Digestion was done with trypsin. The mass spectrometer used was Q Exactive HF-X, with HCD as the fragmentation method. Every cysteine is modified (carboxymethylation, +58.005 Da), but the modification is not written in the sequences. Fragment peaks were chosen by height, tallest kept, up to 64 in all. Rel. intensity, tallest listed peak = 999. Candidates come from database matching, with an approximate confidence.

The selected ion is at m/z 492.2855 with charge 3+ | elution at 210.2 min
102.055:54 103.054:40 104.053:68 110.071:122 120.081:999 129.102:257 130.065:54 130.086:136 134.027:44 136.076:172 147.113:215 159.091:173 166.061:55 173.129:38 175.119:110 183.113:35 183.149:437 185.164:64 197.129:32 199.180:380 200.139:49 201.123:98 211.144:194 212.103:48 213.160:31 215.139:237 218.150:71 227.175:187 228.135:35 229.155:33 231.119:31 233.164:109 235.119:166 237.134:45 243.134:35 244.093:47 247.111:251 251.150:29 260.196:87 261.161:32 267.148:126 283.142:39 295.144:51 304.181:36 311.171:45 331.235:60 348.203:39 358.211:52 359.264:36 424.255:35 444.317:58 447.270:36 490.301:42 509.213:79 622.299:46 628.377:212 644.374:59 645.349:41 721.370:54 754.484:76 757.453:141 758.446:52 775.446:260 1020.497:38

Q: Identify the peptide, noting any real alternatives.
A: CLPHIVPNVLLAK (confidence 99%)

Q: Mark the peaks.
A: immonium H (110.07), y1-H2O (129.10), y1-NH3 (130.09), a1 (134.03), y1 (147.11), y2-H2O (200.14), y2-NH3 (201.12), y2 (218.15), a2 (247.11), y3 (331.24), y4 (444.32), b4 (509.21), b5 (622.30), b6 (721.37), y7 (754.48)

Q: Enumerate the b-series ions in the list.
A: b4, b5 and b6.